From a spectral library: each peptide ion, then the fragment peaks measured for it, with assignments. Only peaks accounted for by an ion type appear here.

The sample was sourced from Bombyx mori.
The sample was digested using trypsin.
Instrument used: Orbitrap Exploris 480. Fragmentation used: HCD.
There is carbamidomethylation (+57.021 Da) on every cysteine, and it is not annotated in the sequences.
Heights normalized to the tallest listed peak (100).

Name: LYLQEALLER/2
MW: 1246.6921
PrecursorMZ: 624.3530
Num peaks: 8
136.076 100 imm(Y)
175.119 89 y1
249.160 70 a2
277.155 44 b2
601.369 25 y5
730.413 42 y6
858.471 44 y7
971.557 59 y8
Confidence in the match: 0.99